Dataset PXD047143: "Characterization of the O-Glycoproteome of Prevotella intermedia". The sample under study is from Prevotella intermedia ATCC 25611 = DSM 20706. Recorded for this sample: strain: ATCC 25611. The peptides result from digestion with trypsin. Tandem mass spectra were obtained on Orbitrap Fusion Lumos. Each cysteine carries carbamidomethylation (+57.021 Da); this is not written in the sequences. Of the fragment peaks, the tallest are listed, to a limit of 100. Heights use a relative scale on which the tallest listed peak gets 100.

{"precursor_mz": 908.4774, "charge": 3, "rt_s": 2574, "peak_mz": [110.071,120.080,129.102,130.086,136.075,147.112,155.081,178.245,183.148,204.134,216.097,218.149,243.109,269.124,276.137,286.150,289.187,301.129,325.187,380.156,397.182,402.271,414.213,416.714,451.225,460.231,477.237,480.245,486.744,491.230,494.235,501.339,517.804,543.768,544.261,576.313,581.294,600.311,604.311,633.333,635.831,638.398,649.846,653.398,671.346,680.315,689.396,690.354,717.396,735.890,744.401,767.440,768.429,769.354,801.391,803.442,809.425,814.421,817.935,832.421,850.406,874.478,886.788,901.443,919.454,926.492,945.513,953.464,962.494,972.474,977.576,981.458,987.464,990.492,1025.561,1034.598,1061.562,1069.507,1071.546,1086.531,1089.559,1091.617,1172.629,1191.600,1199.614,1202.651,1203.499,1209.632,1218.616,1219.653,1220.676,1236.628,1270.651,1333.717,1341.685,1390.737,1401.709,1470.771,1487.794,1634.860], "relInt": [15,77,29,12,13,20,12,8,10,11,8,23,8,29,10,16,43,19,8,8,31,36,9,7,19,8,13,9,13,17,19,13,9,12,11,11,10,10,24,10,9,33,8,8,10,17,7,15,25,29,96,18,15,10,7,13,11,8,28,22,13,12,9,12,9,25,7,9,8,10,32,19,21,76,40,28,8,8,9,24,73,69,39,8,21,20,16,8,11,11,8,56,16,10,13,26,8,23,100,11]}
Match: KM(ox)SQLLDSAVFPGNQGGPLEHVIAAK
Posterior probability: 99%
Other contenders: nothing close
Modified residues: oxidation on M2; Elemental formula: C120H195N33O37S; Monoisotopic mass: 2722.4112 Da; Precursor mass error: -0.3 ppm; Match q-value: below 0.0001; Protein: Serine hydroxymethyltransferase (glyA, A0A2G8I1R4); Residues: 253-278; Order not fixed by the main ion series: K1-M2, S3-Q4, N14-Q15, P18-L19
Fragment annotation: imm(H) = 110.071; imm(F) = 120.080; y1-H2O = 129.102; y1-NH3 = 130.086; y1 = 147.112; PG internal = 155.081; SQ internal = 216.097; y2 = 218.149; NQ internal = 243.109; PGN internal = 269.124; b2 = 276.137; y3 = 289.187; GGPL internal = 325.187; PGNQ internal = 397.182; y4 = 402.271; b7++ = 416.714; b8-H2O++ = 451.225; b8++ = 460.231; b9-H2O++ = 486.744; b4 = 491.230; y5 = 501.339; y10++ = 517.804; a5 = 576.313; b5 = 604.311; y6 = 638.398; b6-CH4SO = 653.398; a6 = 689.396; b6 = 717.396; y15-NH3++ = 735.890; y15++ = 744.401; y7 = 767.440; b7-CH4SO = 768.429; y16-NH3++ = 809.425; y16++ = 817.935; b7 = 832.421; b8-H2O = 901.443; b8 = 919.454; b9-CH4SO = 926.492; a9 = 962.494; b9-H2O = 972.474; y9 = 977.576; b9 = 990.492; b10-CH4SO = 1025.561; y10 = 1034.598; a10 = 1061.562; b10-H2O = 1071.546; b10 = 1089.559; y11 = 1091.617; b11-CH4SO = 1172.629; y12-NH3 = 1202.651; b11-H2O = 1218.616; b11 = 1236.628; y13 = 1333.717; y14 = 1390.737; y15-NH3 = 1470.771; y15 = 1487.794; y16 = 1634.860
Looks chimeric with: YHLEHPGFPLNSQGDDFGMTFEGK (3+), giving y2 = 204.134; b2 = 301.129; b3 = 414.213; y4 = 480.245; y5 = 581.294; b5 = 680.315; y7 = 769.354; b8 = 981.458; b10 = 1191.600; y11 = 1203.499